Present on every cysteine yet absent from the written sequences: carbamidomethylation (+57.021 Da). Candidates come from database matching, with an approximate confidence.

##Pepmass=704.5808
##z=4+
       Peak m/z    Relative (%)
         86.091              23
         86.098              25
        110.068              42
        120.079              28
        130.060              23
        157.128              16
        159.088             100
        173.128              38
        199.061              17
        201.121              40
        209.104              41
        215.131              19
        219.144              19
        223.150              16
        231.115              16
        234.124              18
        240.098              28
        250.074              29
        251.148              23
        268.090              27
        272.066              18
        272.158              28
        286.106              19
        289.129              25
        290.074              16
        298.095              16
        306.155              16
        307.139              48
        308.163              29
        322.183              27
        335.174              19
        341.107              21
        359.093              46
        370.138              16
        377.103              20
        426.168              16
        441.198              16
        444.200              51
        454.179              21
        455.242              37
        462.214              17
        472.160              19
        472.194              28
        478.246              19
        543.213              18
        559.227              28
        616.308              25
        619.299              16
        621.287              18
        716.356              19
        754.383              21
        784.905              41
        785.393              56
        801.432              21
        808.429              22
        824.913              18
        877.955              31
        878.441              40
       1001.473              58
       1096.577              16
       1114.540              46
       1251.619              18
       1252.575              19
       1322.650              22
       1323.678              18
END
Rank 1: ECSIALSNWWFVAHLTDLLDHCK - 0.90
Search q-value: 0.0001; Organism: Homo sapiens; Neutral mass: 2814.294 Da
Peaks accounted for:
immonium L/I 86.098
immonium F 120.079
b2-H2O 272.066
internal SIA 272.158
y2 307.139
y3 444.200
internal FVAH 455.242
b4-H2O 472.194
b5-H2O 543.213
y4 559.227
internal WWFV 619.299
y13(2+) 784.905
y6 785.393
y14(2+) 877.955
y8 1001.473
y9 1114.540
y10 1251.619
y11 1322.650

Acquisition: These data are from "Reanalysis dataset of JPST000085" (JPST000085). Organism(s): Homo sapiens. iPSC (585A1) protein digest analysed without prefractionation on a 2-m monolithic silica C18 capillary column, TripleTOF 5600; searched with ProteinPilot, X!Tandem and Comet against UniProt/Swiss-Prot human, 1% FDR. Experimental condition: strain: 585A1 induced pluripotent stem cell line; material: cells. Proteins were digested with trypsin. The mass spectrometer used for acquisition was TripleTOF 5600.